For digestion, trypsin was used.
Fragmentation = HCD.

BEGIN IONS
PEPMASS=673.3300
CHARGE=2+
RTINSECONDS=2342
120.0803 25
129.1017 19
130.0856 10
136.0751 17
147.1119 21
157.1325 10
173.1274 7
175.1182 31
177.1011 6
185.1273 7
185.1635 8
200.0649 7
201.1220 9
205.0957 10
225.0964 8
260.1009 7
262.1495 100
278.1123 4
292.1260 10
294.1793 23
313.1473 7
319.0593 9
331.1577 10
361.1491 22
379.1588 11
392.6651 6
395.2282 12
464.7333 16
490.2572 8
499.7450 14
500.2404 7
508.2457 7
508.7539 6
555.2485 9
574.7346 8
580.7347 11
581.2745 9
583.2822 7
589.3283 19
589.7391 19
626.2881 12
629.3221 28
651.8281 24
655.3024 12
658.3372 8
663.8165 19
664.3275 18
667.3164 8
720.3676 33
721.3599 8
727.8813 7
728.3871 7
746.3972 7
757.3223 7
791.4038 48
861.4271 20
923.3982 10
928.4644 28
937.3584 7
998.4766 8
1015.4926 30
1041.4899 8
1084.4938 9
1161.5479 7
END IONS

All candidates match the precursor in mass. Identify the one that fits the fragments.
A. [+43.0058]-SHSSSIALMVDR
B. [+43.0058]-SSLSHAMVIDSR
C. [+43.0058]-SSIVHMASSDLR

B: [+43.0058]-SSLSHAMVIDSR. The number of matched b and y ions is 1 for A, 15 for B and 5 for C.

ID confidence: secure
Fragment annotation:
- int. SL-CO, 173.1274
- y1, 175.1182
- b2-H2O, 200.0649
- int. SL, 201.1220
- int. SH, 225.0964
- y2, 262.1495
- b3-H2O, 313.1473
- b3, 331.1577
- b7^2+, 379.1588
- y8^2+, 464.7333
- y4, 490.2572
- y9-NH3^2+, 499.7450
- y9^2+, 508.2457
- b5, 555.2485
- y5, 589.3283
- b6, 626.2881
- p-H2O^2+, 664.3275
- y6, 720.3676
- b7, 757.3223
- y7, 791.4038
- y8, 928.4644
- y9-NH3, 998.4766
- y9, 1015.4926
- b10, 1084.4938